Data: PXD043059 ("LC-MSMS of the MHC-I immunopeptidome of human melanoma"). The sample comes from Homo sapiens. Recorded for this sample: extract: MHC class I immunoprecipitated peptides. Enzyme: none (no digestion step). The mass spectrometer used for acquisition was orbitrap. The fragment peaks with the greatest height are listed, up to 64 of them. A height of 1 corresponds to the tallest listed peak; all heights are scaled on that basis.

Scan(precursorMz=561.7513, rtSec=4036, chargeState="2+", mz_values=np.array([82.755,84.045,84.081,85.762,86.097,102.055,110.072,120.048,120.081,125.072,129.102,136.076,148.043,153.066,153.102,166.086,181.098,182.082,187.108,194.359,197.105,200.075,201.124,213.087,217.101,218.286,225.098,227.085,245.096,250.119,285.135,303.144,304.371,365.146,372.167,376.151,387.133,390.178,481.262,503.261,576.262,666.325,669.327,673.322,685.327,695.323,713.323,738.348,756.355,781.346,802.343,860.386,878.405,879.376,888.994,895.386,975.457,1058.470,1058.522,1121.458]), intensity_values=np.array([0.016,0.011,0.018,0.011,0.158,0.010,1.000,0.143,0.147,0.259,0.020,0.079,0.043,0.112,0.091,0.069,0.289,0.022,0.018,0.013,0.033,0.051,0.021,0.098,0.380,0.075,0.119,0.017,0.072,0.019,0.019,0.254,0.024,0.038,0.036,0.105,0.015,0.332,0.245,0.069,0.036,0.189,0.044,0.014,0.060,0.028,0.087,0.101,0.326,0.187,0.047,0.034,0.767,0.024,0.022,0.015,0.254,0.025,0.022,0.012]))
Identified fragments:
L/I immonium	86.097
H immonium	110.072
a1	120.048
F immonium	120.081
Y immonium	136.076
y1	166.086
b2-CH4SO	181.098
int. SH-CO	197.105
int. IS	201.124
int. PD	213.087
a2	217.101
int. SH	225.098
b2-H2O	227.085
b2	245.096
y2-H2O	285.135
y2	303.144
y3-H2O	372.167
int. PDY	376.151
y3	390.178
y4	503.261
y5	666.325
b6-CH4SO	669.327
int. PPDYIS	673.322
int. PDYISH	713.323
b7-CH4SO	756.355
y6	781.346
b7-H2O	802.343
y7-H2O	860.386
y7	878.405
y8	975.457
Suggested sequence: M[Oxidation]PPDYISHF 99%
Modifications: oxidation on M1
Chemical formula: C52H71N11O15S
Calculated monoisotopic mass: 1121.4852 Da
Source protein: Inositol polyphosphate 4-phosphatase type II (INPP4B, O15327)
Residues: 788-796
Organism: Homo sapiens
Precursor neutral mass: 1121.488 Da